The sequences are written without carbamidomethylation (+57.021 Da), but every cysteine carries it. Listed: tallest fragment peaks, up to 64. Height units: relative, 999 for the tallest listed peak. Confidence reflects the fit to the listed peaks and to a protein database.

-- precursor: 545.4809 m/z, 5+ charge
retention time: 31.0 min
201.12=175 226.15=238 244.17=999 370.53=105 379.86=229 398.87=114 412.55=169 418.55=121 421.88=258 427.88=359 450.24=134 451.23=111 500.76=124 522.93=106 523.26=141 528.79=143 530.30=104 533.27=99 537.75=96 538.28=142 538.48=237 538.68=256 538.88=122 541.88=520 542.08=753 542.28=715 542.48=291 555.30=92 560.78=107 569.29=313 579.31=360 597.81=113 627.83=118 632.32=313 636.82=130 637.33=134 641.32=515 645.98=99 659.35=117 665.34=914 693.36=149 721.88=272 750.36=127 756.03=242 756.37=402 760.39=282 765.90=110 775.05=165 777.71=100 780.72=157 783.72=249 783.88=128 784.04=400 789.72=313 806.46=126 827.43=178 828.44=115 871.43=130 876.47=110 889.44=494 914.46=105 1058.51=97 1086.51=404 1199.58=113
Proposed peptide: ETRGATERVHGSLGDTPRSEETLPK
Chance of being right: 99%
Modified residues: none; Precursor mass error: +1.7 ppm; Matched intensity: 61%; Backbone bonds with an ion: 12 of 24; From protein: Histone-lysine N-methyltransferase EHMT2 (EHMT2, Q96KQ7); Position in protein: 29-53; Protein's organism: Homo sapiens; Residues the ladder does not order: E1-R8, P17-E21, P24-K25
Marked peaks: y2+ (244.17) | y9++ (528.79) | y10++ (579.31) | y11++ (636.82) | y12++ (665.34) | y13++ (721.88) | b8++ (451.23) | b9++ (500.76) | b10++ (569.29) | b10+++ (379.86) | b11++ (597.81) | b11+++ (398.87) | b12++ (641.32) | b12+++ (427.88) | b15++ (783.88) | b15+++ (522.93) | b21+++ (756.03) | b22+++ (789.72) | y2-H2O+ (226.15) | b10-NH3++ (560.78) | b12-H2O++ (632.32) | precursor-H2O^5 (541.88) | precursor-NH3^5 (542.08) | int SL (201.12) | b15+++ M+1 (523.26) | precursor-NH3^5 M+1 (542.28) | precursor-NH3^5 M+2 (542.48) | y11++ M+1 (637.33) | b21+++ M+1 (756.37)

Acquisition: The sample was obtained from Homo sapiens. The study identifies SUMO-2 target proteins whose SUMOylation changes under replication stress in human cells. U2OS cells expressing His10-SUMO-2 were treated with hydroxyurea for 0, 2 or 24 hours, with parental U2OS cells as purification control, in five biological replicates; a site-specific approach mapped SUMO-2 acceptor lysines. The sample: strain: U2OS; treatment: untreated; time: 0 h; extract: His10-SUMO-2 conjugate purification (denaturing). Digested with trypsin. The spectra were recorded with HCD fragmentation.